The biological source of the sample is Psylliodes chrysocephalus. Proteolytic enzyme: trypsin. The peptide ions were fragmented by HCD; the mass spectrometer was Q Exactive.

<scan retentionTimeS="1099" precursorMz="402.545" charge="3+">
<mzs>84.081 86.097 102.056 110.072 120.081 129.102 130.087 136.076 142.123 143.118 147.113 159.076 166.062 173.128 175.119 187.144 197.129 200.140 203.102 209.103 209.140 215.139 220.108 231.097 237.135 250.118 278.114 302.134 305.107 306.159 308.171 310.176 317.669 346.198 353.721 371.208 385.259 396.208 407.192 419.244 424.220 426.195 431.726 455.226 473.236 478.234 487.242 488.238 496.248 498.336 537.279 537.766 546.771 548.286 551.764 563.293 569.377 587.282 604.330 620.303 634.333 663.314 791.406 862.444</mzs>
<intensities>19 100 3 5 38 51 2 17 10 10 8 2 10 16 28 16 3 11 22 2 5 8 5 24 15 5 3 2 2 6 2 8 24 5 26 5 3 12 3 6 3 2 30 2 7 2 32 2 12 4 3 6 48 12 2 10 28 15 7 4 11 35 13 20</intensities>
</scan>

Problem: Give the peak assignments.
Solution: 84.081: imm(K-NH3) | 86.097: imm(L/I) | 102.056: imm(E) | 175.119: y1 | 187.144: a2 | 197.129: b2-H2O | 200.140: int AK | 203.102: int TE-CO | 215.139: b2 | 231.097: int TE | 302.134: int TEA | 306.159: y2 | 396.208: y6++ | 419.244: y3 | 431.726: y7++ | 487.242: y8-H2O++ | 496.248: y8++ | 537.766: y9-H2O++ | 546.771: y9++ | 548.286: y4 | 663.314: y5 | 791.406: y6 | 862.444: y7

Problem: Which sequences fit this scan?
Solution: ITEAKDELMR
Probability correct: 99%
Competing matches: -
Likely interfering peptide: KTGEGFYNYK/3 at m/z 402.86, with 147.113: y1 | 310.176: y2 | 424.220: y3 | 473.236: b5 | 587.282: y4 | 620.303: b6